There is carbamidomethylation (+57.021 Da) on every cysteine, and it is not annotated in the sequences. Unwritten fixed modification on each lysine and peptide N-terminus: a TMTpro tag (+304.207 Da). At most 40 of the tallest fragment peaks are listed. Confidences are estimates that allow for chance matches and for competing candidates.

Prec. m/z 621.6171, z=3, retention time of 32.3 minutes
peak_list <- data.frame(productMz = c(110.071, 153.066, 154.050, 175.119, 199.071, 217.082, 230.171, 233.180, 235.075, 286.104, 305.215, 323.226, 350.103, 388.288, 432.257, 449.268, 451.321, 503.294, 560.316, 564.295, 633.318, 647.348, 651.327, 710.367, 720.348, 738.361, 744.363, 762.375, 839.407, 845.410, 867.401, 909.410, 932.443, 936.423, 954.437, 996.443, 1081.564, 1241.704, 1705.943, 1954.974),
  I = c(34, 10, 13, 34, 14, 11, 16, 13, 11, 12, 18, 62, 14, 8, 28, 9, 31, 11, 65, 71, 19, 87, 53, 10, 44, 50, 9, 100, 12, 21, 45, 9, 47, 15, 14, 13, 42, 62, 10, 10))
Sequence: GSDSSESM(+15.99)DSGAGSIR
Match probability: 0.99
Monoisotopic mass: 1861.8284 Da | Mass error: +0.6 ppm | Explained intensity: 72% | Measured neutral mass: 1861.829 Da | Specificity: one end was not made by the enzyme | Order taken from the database: G1-S2, G13-I15
What each peak is:
- 175.12: y1 +R
- 432.26: y4 +GSI
- 503.29: y5 +A
- 560.32: y6 +G
- 647.35: y7 +S
- 762.38: y8 +D
- 909.41: y9 +M(+15.99)
- 996.44: y10 +S
- 449.27: b2 +GS
- 564.30: b3 +D
- 651.33: b4 +S
- 738.36: b5 +S
- 867.40: b6 +E
- 954.44: b7 +S
- 744.36: y8-H2O
- 845.41: y9-CH4SO
- 932.44: y10-CH4SO
- 633.32: b4-H2O
- 720.35: b5-H2O
- 936.42: b7-H2O
- 710.37: a5
- 839.41: a6
- 199.07: int(SE-H2O)
- 217.08: int(SE)
- 235.08: int(SM(+15.99))
- 350.10: int(SM(+15.99)D)
- 305.22: tag ion

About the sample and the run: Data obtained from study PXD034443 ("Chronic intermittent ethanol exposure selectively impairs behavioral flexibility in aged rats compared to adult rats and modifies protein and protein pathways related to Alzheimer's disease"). Species sampled: Rattus norvegicus. Recorded for this sample: material: hippocampus; time: young adult (8 weeks old at start); tmt mix: ethanol gavage and water gavage rats; fraction: 4. Protease: trypsin. Instrument of acquisition: Q Exactive HF.